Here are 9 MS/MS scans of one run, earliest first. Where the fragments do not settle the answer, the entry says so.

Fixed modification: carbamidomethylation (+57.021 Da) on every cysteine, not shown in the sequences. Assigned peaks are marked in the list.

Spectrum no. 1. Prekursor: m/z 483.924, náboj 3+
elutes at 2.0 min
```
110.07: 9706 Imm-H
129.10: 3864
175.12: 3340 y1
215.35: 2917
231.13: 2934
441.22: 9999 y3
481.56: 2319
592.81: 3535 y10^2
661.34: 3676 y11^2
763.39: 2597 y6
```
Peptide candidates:
1. KHNLGHGHKHER (fairly confident, 90%)

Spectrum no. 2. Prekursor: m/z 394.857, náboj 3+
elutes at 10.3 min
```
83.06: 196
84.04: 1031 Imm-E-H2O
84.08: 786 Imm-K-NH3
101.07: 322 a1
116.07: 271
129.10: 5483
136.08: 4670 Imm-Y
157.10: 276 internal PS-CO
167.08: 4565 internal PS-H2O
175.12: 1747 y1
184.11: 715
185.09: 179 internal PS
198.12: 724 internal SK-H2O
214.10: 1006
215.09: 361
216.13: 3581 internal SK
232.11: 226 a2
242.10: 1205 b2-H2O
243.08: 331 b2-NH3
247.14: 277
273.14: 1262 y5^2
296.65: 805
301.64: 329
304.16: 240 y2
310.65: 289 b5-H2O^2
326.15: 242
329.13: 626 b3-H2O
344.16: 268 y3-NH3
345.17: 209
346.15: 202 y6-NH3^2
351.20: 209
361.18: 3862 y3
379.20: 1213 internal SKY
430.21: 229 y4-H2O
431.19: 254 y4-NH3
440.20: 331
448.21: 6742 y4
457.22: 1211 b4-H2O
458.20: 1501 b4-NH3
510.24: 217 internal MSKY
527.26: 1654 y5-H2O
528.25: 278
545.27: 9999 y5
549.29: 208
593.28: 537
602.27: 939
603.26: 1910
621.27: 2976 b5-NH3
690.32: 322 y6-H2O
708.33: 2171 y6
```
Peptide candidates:
1. QMSKYPSGER (confident, 99%)

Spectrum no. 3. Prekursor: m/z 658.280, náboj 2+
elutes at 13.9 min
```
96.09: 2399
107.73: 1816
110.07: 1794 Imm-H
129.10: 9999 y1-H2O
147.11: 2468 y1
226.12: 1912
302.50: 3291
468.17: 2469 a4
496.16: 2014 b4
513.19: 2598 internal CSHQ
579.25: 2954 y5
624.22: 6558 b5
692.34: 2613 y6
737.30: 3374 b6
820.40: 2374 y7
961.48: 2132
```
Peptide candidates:
1. (-17.03)-QCSHQISACNK (fairly confident, 90%)

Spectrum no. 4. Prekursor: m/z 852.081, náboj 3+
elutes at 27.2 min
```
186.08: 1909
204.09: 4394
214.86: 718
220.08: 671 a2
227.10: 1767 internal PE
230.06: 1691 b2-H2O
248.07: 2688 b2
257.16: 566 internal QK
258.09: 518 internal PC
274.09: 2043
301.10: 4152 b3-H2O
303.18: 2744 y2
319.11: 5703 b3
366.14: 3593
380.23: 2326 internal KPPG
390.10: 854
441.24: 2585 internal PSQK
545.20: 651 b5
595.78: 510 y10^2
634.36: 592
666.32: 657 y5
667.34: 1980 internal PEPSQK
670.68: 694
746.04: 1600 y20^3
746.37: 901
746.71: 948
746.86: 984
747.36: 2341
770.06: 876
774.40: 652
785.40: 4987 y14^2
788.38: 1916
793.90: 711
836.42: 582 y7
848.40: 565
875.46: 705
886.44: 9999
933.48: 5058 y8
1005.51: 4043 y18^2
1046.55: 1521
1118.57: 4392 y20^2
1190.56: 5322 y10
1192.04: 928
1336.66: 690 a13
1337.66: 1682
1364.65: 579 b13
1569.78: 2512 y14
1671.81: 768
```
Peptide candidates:
1. CSAPEPSQKPPGKPCPGLAYEQR (fairly confident, 90%)

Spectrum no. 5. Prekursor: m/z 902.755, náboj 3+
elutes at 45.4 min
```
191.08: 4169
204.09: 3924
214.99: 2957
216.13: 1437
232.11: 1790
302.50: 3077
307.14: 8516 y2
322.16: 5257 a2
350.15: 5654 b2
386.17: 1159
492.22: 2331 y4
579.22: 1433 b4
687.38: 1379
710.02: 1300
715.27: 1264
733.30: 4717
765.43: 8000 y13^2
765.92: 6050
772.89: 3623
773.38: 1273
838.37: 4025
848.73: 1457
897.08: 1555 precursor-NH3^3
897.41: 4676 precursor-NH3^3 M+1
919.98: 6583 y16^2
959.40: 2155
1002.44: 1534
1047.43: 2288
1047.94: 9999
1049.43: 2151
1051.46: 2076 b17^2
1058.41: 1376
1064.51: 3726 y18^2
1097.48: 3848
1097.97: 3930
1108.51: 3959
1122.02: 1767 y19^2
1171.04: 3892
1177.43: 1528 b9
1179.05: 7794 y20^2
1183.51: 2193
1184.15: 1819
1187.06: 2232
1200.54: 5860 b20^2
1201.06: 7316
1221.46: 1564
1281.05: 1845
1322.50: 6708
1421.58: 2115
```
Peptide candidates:
1. YWNDCEPPDSRRPSEIVIGQCK (fairly confident, 90%)

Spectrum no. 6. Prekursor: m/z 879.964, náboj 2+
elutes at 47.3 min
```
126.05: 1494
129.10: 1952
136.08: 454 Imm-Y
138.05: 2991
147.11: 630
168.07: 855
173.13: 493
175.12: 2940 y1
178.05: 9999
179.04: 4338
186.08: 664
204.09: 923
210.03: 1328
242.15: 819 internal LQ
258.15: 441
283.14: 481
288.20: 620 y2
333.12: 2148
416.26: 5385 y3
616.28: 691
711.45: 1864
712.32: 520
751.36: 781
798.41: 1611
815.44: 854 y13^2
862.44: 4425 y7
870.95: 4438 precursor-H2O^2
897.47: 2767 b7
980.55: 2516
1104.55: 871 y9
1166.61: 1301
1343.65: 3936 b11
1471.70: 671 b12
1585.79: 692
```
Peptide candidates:
1. ELQQRLEPYADQLR (fairly confident, 90%)

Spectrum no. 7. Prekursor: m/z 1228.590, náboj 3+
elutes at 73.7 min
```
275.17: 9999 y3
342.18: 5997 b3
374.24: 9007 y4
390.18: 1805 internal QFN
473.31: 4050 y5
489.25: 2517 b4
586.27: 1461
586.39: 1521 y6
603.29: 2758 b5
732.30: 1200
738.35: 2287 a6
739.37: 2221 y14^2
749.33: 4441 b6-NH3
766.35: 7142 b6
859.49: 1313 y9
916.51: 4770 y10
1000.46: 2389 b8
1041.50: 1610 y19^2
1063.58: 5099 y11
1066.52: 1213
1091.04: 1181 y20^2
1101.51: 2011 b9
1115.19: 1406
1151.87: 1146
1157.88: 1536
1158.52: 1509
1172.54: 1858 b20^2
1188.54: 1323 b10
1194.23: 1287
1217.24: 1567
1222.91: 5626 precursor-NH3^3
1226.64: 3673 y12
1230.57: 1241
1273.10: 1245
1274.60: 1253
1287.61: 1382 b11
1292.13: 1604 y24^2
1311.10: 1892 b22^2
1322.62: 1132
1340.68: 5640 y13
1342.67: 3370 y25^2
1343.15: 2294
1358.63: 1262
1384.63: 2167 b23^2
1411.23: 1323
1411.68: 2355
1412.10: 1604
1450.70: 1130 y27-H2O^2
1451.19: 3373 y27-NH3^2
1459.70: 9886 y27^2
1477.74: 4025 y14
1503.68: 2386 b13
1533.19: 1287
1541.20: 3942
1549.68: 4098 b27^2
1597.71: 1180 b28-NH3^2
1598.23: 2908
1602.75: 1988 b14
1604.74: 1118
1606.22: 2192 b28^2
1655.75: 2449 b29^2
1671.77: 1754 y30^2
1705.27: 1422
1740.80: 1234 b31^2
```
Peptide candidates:
1. NVQFNYPHTSVTDVTQNNFHNYFGGSEIVVAGK (confident, 99%)

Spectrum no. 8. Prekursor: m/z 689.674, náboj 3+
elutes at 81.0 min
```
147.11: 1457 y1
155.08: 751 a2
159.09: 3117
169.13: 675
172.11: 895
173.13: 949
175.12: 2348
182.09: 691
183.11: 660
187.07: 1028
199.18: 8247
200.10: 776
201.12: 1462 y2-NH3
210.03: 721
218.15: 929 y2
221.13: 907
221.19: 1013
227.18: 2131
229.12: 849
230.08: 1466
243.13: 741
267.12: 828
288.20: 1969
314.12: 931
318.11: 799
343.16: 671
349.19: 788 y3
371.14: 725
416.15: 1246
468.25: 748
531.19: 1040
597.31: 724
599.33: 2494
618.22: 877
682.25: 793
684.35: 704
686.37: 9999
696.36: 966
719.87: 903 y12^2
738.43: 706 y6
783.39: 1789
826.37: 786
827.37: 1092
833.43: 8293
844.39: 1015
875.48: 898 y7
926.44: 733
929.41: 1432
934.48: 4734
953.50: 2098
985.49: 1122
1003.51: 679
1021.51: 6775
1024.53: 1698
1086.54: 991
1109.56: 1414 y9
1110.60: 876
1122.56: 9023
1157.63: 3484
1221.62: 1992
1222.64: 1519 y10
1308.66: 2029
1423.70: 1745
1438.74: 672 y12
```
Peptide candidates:
1. (-17.03)-QAM(+15.99)GELSELSFHYLIMAK (fairly confident, 90%)

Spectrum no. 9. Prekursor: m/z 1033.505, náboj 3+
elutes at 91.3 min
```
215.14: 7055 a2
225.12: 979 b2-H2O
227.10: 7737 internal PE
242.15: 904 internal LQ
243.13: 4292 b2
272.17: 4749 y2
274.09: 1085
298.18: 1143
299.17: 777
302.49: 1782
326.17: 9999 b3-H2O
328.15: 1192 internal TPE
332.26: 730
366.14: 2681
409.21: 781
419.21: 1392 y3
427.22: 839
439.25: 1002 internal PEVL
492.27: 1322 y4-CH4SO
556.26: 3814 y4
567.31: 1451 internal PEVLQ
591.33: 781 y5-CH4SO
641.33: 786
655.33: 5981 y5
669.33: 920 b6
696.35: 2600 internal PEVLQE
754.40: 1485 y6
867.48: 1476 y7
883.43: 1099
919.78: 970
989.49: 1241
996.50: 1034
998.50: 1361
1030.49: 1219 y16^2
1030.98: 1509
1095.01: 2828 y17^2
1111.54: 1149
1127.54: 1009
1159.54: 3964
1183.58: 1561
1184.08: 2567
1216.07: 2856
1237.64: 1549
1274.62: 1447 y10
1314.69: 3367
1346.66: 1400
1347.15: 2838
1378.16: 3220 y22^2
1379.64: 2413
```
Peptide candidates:
1. ELTPEVLQEWLDELEEMM(+15.99)LVVHM(+15.99)PR (tentative, 60%)
2. ELTPEVLQEWLDELEEM(+15.99)MLVVHM(+15.99)PR (tentative, 40%)

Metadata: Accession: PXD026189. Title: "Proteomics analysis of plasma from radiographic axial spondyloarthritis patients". Species: Homo sapiens. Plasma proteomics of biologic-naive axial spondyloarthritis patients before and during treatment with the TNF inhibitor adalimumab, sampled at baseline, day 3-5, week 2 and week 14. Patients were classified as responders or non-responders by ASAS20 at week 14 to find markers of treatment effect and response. Conditions of this sample: material: depleted plasma; treatment: adalimumab; clinical group: axial spondyloarthritis, non-responder. Proteolysis was carried out with trypsin. Run on Q Exactive HF.